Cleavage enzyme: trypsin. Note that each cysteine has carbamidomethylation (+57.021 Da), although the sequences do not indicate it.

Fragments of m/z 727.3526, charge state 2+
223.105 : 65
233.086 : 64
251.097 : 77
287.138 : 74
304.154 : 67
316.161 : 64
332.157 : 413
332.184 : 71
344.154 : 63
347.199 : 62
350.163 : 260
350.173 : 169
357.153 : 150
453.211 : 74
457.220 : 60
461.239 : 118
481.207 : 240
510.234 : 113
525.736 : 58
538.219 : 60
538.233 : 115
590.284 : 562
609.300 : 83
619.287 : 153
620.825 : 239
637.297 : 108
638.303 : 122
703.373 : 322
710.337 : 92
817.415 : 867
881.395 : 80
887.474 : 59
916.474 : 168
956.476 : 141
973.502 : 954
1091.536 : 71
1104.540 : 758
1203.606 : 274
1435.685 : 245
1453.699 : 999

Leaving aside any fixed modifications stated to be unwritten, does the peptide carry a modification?
No, none.

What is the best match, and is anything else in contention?
1. YSVMGVNIENTAR [99%]

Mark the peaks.
1453.699: precursor
973.502: y9
817.415: y7
1104.540: y10
590.284: y5
332.157: b3-H2O
703.373: y6
1203.606: y11
481.207: b4
350.173: b3
916.474: y8
619.287: b6-H2O
956.476: y9-NH3
461.239: y4
538.233: b5
510.234: a5
637.297: b6
609.300: a6
251.097: b2
453.211: a4
223.105: a2
233.086: b2-H2O
347.199: y3

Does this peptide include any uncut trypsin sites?
No, none.

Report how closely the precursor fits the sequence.
The expected m/z is 727.3588, making the error -8.6 ppm.

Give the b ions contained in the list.
b2, b3, b4, b5 and b6.

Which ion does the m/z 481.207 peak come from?
Identity of m/z 481.207: b4 - the first 4 residues (YSVM), charge 1+.